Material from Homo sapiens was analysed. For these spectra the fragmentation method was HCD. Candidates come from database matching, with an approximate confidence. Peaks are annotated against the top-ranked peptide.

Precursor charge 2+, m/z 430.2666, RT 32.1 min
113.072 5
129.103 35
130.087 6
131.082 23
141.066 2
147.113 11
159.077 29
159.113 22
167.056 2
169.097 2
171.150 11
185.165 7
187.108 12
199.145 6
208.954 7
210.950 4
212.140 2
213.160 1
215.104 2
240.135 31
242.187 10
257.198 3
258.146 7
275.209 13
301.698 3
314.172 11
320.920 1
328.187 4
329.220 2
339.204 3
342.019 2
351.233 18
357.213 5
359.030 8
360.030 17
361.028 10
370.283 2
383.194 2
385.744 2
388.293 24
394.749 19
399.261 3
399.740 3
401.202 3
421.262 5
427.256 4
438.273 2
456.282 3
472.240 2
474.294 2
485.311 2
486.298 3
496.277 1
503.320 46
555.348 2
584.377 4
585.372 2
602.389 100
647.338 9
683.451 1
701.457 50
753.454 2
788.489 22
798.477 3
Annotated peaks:
147.113: y1
275.209: y2
388.293: y3
503.320: y4
602.389: y5
301.698: y5(2+)
701.457: y6
351.233: y6(2+)
788.489: y7
394.749: y7(2+)
159.077: b2
258.146: b3
357.213: b4
472.240: b5
129.103: y1-18
130.087: y1-17
257.198: y2-18
370.283: y3-18
485.311: y4-18
486.298: y4-17
584.377: y5-18
683.451: y6-18
385.744: y7-18(2+)
141.066: b2-18
240.135: b3-18
339.204: b4-18
131.082: a2
329.220: a4
421.262: parent-18(2+)
159.113: internal SV-28
169.097: internal SV-18
171.150: internal VV-28
187.108: internal SV
199.145: internal VV
215.104: internal VD
242.187: internal LK
314.172: internal VVD
328.187: internal VDL
401.202: internal SVVD
427.256: internal VVDL
456.282: internal VDLK
Proposed sequence: ASVVDLKK
Assignment confidence: 99%
Bonds covered: 7 of 7
Order taken from the database: none